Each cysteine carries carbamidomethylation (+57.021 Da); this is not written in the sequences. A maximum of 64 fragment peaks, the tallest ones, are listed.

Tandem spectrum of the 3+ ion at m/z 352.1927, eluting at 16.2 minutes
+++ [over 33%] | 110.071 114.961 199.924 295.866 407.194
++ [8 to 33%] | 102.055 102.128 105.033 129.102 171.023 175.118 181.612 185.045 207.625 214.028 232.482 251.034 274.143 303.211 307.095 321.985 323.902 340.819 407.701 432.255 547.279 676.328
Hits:
1. KIHEN[+0.9840]EKR (0.99)
Modified residues: deamidation on N5; Elemental formula: C44H75N15O15; Precursor mass error: -0.4 ppm; Intensity explained: 32%; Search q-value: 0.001; Organism: Homo sapiens; Precursor neutral mass: 1053.556 Da
Peaks accounted for:
mz,ion
175.118,y1
303.211,y2
432.255,y3
547.279,y4
274.143,y4^2
676.328,y5
407.194,y6^2
207.625,y3-H2O^2
181.612,b3-NH3^2
102.055,imm. E
110.071,imm. H

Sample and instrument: Sampled organism(s): Homo sapiens. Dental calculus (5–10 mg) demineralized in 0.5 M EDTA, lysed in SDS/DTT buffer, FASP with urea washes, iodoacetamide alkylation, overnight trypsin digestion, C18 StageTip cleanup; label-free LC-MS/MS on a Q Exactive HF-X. Experimental condition: material: dental calculus; extract: EDTA demineralization, FASP tryptic digest. The protease used was trypsin.